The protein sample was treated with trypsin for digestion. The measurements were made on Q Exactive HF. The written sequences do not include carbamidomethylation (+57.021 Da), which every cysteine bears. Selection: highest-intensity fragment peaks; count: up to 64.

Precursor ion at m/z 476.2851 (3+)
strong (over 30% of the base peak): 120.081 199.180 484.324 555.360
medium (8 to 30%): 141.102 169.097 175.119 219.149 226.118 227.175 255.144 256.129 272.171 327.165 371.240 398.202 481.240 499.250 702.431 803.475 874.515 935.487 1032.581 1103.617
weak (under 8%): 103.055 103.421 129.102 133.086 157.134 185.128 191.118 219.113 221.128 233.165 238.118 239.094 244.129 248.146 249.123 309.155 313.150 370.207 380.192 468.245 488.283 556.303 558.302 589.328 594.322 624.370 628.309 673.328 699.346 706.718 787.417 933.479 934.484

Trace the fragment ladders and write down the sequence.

Precursor record: m/z 476.2851 | charge 3+ | neutral mass 1425.833 Da.

For the y series, read from the C-terminus and start from water plus a proton (19.018):
y1 175.119: +156.101 = R
y2 272.171: +97.052 = P
y3 371.240: +99.069 = V
y4 484.324: +113.084 = L/I
y5 555.360: +71.036 = A
y6 702.431: +147.071 = F
y7 803.475: +101.044 = T
y8 874.515: +71.040 = A
y10 1032.581: +158.066 = a gap that could be A + S, or G + T
y11 1103.617: +71.036 = A
From the final y ion to the full peptide (MH+): 323.22 = unidentified residues

Take a proton (1.007) as the start and read the b series from the N-terminus:
b2 227.175: +226.168 = maybe L/I + L/I
b? 624.370: +397.195 = unidentified residues

Between the cleavages of b 227.175 and y 1103.617, by the precursor mass: 97.06 = P

These steps get as far as (226.168 Da)PA(158.066 Da)ATFALVPR, leaving the gaps open. Mass does not tell L from I, so L stands for either.

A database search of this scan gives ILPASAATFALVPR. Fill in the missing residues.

- IL: calculated 226.168, observed 226.168
- SA: calculated 158.069, observed 158.066
Calculated mass 1425.834 Da; observed 1425.833 Da.

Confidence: very high
Assigned peaks: {"imm. F": 120.081, "internal PA-CO": 141.102, "internal AL-CO": 157.134, "internal PA": 169.097, "y1": 175.119, "internal AL": 185.128, "internal FA-CO": 191.118, "a2": 199.180, "internal FA": 219.113, "internal TF-CO": 221.128, "internal AAT-H2O": 226.118, "b2": 227.175, "internal PAS-H2O": 238.118, "internal AAT": 244.129, "internal TF": 249.123, "y2-NH3": 255.144, "internal PAS": 256.129, "y2": 272.171, "internal PASA": 327.165, "y3": 371.240, "internal PASAA": 398.202, "y4": 484.324, "internal PASAAT": 499.250, "y5": 555.360, "b7": 624.370, "y6": 702.431, "y7": 803.475, "y8": 874.515, "y10": 1032.581, "y11": 1103.617}